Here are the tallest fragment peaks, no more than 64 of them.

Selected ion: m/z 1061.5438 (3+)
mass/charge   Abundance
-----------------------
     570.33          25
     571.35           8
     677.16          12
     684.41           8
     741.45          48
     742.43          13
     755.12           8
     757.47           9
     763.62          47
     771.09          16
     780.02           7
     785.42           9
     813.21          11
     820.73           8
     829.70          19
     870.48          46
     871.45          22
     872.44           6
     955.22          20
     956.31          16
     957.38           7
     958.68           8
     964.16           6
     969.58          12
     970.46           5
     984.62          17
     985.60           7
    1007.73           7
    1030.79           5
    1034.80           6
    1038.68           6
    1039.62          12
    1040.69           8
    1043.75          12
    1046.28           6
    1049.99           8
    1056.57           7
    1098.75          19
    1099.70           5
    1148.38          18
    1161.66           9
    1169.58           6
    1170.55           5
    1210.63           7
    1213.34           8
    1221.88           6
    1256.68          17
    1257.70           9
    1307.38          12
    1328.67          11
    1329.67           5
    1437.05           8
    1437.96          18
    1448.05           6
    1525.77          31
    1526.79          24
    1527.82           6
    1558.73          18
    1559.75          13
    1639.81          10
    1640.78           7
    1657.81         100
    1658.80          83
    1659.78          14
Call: [TMT6plex]-LDLWNLNN[Deamidated]DTEVPTASISVEGNPALNR (tentative); else [TMT6plex]-LDLWNLN[Deamidated]NDTEVPTASISVEGNPALNR (speculative); else [TMT6plex]-LDLWN[Deamidated]LNNDTEVPTASISVEGNPALNR (speculative)
The site of the modification is ambiguous.
Organism: Homo sapiens | Precursor neutral mass: 3181.610 Da
Peaks accounted for (best match): 570.33 y_5, 684.41 y_6 +N, 741.45 y_7 +G, 870.48 y_8 +E, 969.58 y_9 +V, 1056.57 y_10 +S, 1169.58 y_11 +I, 1256.68 y_12 +S, 1525.77 y_15 +PTA, 763.62 y_15++, 813.21 y_16++ +V, 757.47 b_4, 984.62 b_6 +NL, 1328.67 b_9 +NN[Deamidated]D, 1558.73 b_11 +TE, 1657.81 b_12 +V, 964.16 b_15++ +PTA, 1007.73 b_16++ +S, 1221.88 b_20++, 1307.38 b_22++ +GN, 1448.05 b_25++ +PAL, 1038.68 y_10-H2O, 1039.62 y_10-NH3, 1639.81 b_12-H2O, 955.22 b_15-H2O++, 1098.75 b_18-H2O++ or b_7, 742.43 y_7 isotope, 970.46 y_9 isotope, 1040.69 y_10-NH3 isotope, 1170.55 y_11 isotope, 1257.70 y_12 isotope, 1329.67 b_9 isotope, 1526.79 y_15 isotope, 1559.75 b_11 isotope, 1658.80 b_12 isotope

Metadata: Sample species: Homo sapiens. Peptides were produced with trypsin as the protease. Recorded with CID fragmentation (instrument: Orbitrap Fusion Lumos). Fragment masses are of low resolution, good to about 0.5 m/z.